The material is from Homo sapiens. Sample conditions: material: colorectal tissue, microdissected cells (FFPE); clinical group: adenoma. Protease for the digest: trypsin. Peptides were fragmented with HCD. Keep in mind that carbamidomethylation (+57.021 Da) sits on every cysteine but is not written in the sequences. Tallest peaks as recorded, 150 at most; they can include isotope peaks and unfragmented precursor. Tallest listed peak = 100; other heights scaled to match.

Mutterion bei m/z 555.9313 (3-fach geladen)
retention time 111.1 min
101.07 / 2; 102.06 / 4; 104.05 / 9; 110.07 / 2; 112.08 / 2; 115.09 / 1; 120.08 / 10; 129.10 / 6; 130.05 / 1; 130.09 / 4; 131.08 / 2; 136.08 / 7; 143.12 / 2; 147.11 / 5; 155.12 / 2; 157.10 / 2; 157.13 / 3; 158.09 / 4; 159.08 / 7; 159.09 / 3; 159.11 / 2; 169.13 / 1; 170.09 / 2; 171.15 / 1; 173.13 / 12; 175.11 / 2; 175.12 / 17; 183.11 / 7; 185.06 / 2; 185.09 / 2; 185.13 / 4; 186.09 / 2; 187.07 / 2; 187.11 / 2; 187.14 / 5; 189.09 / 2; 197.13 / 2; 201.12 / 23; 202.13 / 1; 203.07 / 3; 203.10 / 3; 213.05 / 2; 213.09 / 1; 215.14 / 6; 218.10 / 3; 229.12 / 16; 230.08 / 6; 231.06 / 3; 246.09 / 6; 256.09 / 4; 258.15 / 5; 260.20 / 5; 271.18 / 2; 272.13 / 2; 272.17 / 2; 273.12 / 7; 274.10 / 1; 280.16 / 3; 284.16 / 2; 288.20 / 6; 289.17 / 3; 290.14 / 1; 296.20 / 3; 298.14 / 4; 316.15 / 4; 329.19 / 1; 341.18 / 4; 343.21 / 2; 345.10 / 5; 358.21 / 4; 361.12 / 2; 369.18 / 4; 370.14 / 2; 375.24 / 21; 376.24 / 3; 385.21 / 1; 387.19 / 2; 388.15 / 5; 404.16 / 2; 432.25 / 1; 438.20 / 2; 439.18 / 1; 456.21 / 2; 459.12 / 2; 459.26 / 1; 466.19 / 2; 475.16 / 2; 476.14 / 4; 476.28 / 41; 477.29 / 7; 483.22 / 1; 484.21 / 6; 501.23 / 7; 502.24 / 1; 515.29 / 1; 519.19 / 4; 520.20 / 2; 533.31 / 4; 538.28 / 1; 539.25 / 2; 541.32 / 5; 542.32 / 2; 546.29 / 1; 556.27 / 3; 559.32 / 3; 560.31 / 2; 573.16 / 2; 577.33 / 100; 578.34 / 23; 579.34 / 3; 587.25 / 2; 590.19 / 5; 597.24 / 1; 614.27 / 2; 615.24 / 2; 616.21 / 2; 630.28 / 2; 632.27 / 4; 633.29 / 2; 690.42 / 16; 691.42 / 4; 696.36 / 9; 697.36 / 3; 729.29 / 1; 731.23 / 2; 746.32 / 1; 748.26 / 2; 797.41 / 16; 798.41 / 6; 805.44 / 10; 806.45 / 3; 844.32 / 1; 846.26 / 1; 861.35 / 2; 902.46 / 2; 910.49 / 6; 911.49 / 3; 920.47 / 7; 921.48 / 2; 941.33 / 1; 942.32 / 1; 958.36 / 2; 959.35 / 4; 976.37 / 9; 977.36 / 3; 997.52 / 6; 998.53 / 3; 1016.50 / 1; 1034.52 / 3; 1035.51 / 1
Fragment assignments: 175.12 = y1; 288.20 = y2; 375.24 = y3; 476.28 = y4; 577.33 = y5; 289.17 = y5++; 690.42 = y6; 805.44 = y7; 920.47 = y8; 1034.52 = y9; 229.12 = b2; 316.15 = b3; 387.19 = b4; 501.23 = b5; 632.27 = b6; 746.32 = b7; 861.35 = b8; 976.37 = b9; 158.09 = y1-NH3; 271.18 = y2-NH3; 358.21 = y3-NH3; 459.26 = y4-NH3; 559.32 = y5-H2O; 560.31 = y5-NH3; 280.16 = y5-H2O++; 902.46 = y8-H2O; 1016.50 = y9-H2O; 298.14 = b3-H2O; 369.18 = b4-H2O; 483.22 = b5-H2O; 484.21 = b5-NH3; 614.27 = b6-H2O; 615.24 = b6-NH3; 729.29 = b7-NH3; 844.32 = b8-NH3; 958.36 = b9-H2O; 959.35 = b9-NH3; 201.12 = a2; 131.08 = internal SA-CO; 159.08 = internal SA; 175.11 = internal TT-CO; 185.06 = internal DS-H2O; 185.09 = internal TT-H2O; 186.09 = internal AN; 187.14 = internal IT-CO; 189.09 = internal TS; 197.13 = internal IT-H2O; 203.07 = internal DS; 203.10 = internal TT; 215.14 = internal IT; 218.10 = internal NM-CO; 230.08 = internal ND; 231.06 = internal DD; 246.09 = internal NM; 256.09 = internal DSA-H2O; 273.12 = internal SAN; 274.10 = internal DSA; 345.10 = internal NDD; 361.12 = internal MND; 388.15 = internal DSAN; 404.16 = internal SANM; 475.16 = internal NMND; 476.14 = internal MNDD; 104.05 = immonium M; 202.13 = a2 iso1; 376.24 = y3 iso1; 477.29 = y4 iso1; 502.24 = b5 iso1; 578.34 = y5 iso1; 579.34 = y5 iso2; 691.42 = y6 iso1; 806.45 = y7 iso1; 1035.51 = y9 iso1
Likeliest peptide: IDSANMNDDITTSLR
Chance of being right: 99%
PTMs: none
Chemical formula: C66H112N20O28S
Precursor error: +2.7 ppm
Cleavages seen: 13 of 14
From protein: Exosome complex exonuclease RRP44 (DIS3, Q9Y2L1)
Residues whose order the peaks leave open: I1-D2